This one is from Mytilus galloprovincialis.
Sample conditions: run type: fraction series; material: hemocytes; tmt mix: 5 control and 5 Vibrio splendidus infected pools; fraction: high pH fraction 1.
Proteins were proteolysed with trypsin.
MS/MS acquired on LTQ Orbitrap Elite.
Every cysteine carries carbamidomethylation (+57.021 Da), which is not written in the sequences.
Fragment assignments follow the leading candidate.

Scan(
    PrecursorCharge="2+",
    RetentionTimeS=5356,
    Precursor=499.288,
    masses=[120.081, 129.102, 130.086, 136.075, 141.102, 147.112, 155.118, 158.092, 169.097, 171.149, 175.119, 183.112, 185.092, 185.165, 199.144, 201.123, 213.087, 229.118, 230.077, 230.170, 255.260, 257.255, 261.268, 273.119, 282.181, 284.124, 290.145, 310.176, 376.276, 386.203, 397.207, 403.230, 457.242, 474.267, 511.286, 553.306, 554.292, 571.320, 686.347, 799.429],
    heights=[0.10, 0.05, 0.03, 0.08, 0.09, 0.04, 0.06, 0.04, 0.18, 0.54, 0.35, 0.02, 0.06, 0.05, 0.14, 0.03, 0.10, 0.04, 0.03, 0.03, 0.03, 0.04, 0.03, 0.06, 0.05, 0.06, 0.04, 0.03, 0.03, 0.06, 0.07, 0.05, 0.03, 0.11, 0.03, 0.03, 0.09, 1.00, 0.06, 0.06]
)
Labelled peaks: 141.102 is internal PA-CO; 158.092 is y1-NH3+; 169.097 is internal PA; 171.149 is a2+; 175.119 is y1+; 185.092 is internal DP-CO; 199.144 is b2+; 201.123 is internal LD-CO; 213.087 is internal DP; 229.118 is internal LD; 273.119 is y2-NH3+; 282.181 is internal PAL; 284.124 is internal DPA; 290.145 is y2+; 386.203 is y3-NH3+; 397.207 is internal LDPA; 403.230 is y3+; 457.242 is y4-NH3+; 474.267 is y4+; 553.306 is y5-H2O+; 554.292 is y5-NH3+; 571.320 is y5+; 686.347 is y6+; 799.429 is y7+
First choice: VVLDPALDR (secure)
Modifications: none | Calculated mass: 996.5604 Da | Intensity explained: 83% | Bonds covered: 7 of 8 | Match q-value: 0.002 | Neutral mass: 996.561 Da | Residues whose order the peaks leave open: none